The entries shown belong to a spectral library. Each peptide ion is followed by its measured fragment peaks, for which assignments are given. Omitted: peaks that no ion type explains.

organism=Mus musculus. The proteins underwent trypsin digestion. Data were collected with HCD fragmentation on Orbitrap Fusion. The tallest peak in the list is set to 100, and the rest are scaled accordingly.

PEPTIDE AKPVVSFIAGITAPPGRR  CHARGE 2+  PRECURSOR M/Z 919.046
169.134		20 int. PV-CO
175.119		41 y1
197.129		30 int. PV
200.139		10 b2
296.198		23 int. PVV
379.239		6 b4-NH3
383.231		8 int. PVVS
408.236		9 int. PPGR
424.292		5 int. KPVV
478.302		5 b5-NH3
495.330		4 b5
530.300		13 int. PVVSF
565.323		21 y5-NH3
582.349		23 y5
636.360		7 y6-NH3
643.378		7 int. PVVSFI
653.377		7 y6
721.413		8 y14^2+
737.400		11 y7-NH3
754.425		9 y7
810.469		5 y16-H2O^2+
810.979		7 y16-NH3^2+
819.480		100 y16^2+
842.514		6 b8
883.523		4 y17^2+
907.509		16 y9-NH3
910.034		16 precursor-H2O^2+
910.538		27 precursor-NH3^2+
913.560		4 b9
924.539		14 y9
953.539		5 b10-NH3
978.546		17 y10-NH3
995.578		22 y10
1083.639		5 b11
1091.630		10 y11-NH3
1108.650		11 y11
1238.691		8 b13-NH3
1255.743		10 b13
1325.735		15 y13-NH3
1342.762		18 y13
1424.790		8 y14-NH3
1425.783		9 y14-NH3 iso1
1441.821		11 y14
1620.953		6 y16-NH3
1637.973		4 y16
1638.987		6 y16 iso1
1662.948		8 b17
Confidence in the match: near certain, 99%